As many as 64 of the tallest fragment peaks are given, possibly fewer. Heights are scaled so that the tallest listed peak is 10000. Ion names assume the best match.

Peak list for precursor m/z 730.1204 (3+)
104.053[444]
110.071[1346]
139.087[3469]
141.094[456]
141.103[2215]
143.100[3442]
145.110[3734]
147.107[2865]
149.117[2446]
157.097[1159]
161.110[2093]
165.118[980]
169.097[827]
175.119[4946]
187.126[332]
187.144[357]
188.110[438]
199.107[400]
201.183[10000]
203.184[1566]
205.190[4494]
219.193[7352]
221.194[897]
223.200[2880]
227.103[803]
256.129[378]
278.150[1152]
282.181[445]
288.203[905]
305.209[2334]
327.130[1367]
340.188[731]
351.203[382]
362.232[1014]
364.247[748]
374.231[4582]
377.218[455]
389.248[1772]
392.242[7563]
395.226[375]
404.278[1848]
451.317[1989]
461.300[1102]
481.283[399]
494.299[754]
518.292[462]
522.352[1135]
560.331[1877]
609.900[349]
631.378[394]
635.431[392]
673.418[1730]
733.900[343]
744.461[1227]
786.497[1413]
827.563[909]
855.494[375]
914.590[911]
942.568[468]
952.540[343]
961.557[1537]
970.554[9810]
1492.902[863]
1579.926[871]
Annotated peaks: 175.119 y1 +R, 288.203 y2 +I, 389.248 y3 +T, 518.292 y4 +E, 631.378 y5 +L, 744.461 y6 +L, 970.554 y8 +PE, 392.242 b1 +[iTRAQ8plex]-S, 560.331 b3 +PA, 673.418 b4 +L, 786.497 b5 +L, 609.900 b6++ +K[iTRAQ8plex], 855.494 y7-H2O, 952.540 y8-H2O, 942.568 b12-NH3++, 364.247 a1, 461.300 a2, 282.181 internal PAL, 340.188 internal PEL, 827.563 internal PALLK[iTRAQ8plex], 305.209 cleaved tag
Sequence: [iTRAQ8plex]-SPALLK[iTRAQ8plex]PELLETIR
Certainty: 0.99
Lower-ranked matches: none
PTMs: an iTRAQ 8-plex tag on the N-terminus and an iTRAQ 8-plex tag on K6
Elemental formula: C86[13C]14H174N24[15N]2O27
Matched intensity: 35%
Cleavages seen: 11 of 13
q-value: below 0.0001
Source protein: UBX domain-containing protein 6 (A0A3Q1FEC7)
Position in protein: 423-436
Protein's organism: Acanthochromis polyacanthus
Measured neutral mass: 2187.339 Da

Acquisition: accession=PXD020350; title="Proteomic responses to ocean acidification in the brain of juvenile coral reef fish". Biological source: Acanthochromis polyacanthus. The sample: material: whole brain; time: juvenile, 5 weeks old; extract: protein, tryptic peptides, SCX fractionated; mixed channels: control and elevated CO2 (short-term, long-term, inter-generational) for sensitive and tolerant parental phenotypes. The digesting enzyme was trypsin. Recorded on Q Exactive HF.